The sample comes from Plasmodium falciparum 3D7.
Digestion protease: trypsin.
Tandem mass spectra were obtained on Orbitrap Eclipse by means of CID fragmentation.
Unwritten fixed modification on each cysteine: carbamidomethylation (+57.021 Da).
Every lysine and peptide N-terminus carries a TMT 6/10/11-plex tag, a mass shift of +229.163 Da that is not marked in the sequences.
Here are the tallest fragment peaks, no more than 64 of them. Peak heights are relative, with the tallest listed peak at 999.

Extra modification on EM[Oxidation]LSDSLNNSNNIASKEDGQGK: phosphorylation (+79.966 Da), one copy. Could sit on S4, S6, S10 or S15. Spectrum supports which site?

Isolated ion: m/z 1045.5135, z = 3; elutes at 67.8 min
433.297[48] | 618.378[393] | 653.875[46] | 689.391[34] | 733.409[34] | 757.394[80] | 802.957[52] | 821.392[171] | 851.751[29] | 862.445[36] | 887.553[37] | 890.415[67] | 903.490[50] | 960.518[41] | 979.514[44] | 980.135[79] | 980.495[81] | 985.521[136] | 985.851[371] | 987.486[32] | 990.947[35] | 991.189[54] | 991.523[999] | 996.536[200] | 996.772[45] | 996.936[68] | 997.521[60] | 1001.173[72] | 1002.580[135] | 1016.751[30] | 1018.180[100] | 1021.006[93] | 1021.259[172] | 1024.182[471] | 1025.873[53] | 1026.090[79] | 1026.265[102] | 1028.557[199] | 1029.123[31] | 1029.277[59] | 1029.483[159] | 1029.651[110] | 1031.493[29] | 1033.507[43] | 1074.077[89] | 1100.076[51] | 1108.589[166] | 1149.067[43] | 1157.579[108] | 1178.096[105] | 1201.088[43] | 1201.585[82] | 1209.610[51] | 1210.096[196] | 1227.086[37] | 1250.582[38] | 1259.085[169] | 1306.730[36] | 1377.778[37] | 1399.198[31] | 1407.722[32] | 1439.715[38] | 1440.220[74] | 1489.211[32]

The ion evidence from b5 at 821.392 and y17++ at 1157.579 matches a modified S6 and not a modification on S4. Compatible with y13++ at 903.490, y14++ at 960.518 and y16++ at 1074.077: S6. Not compatible: S10. Ion evidence (y11++ at 802.957, y13++ at 903.490 and y16++ at 1074.077) fits S6, not S15. Answer: S6 (EM[Oxidation]LSDS[Phospho]LNNSNNIASKEDGQGK).

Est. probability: 98%
Annotated peaks: 1024.182 (precursor-CH4SO+++) | 618.378 (y4) | 1210.096 (b18-H3PO4++) | 821.392 (b5) | 1259.085 (b18++) | 1108.589 (y17-H3PO4++) | 1157.579 (y17++) | 1074.077 (y16++) | 1201.585 (b17++) | 757.394 (b5-CH4SO) | 890.415 (b6-H3PO4) | 802.957 (y11++) | 1209.610 (y19-H3PO4++) | 903.490 (y13++) | 433.297 (y2) | 653.875 (y8++) | 1149.067 (y17-NH3++) | 960.518 (y14++) | 1250.582 (b18-NH3++) | 1377.778 (y9) | 1306.730 (y8) | 862.445 (y6) | 689.391 (y9++) | 733.409 (y5)